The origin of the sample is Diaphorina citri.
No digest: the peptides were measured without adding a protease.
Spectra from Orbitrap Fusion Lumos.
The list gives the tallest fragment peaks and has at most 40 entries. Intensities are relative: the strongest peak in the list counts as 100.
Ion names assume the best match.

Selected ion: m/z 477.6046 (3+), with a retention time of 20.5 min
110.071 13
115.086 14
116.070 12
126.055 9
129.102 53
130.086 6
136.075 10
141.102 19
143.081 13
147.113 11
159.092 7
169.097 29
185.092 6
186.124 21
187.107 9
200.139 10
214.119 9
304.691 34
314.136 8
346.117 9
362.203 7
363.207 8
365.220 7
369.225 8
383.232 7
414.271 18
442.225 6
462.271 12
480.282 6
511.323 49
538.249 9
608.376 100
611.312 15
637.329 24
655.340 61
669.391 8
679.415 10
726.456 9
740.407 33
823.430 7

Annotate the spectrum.
y1 +K 147.113; y4 +PAV 414.271; y5 +P 511.323; y6 +P 608.376; y6++ 304.691; y7 +A 679.415; b2 +AA 143.081; b3 +A 214.119; b7 655.340; b9 +PA 823.430; y1-H2O 129.102; y1-NH3 130.086; b7-H2O 637.329; a2 115.086; a3 186.124; internal-PA-CO 141.102; internal-PA 169.097; internal-AK 200.139; internal-PDT 314.136; internal-PPAV 365.220; internal-PPPAV 462.271

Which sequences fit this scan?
{"AAAKPDTPAPPPAVK": "99%"}

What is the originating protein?
Nucleolin (LOC103513769, A0A3Q0J7K5), residues 50 to 64.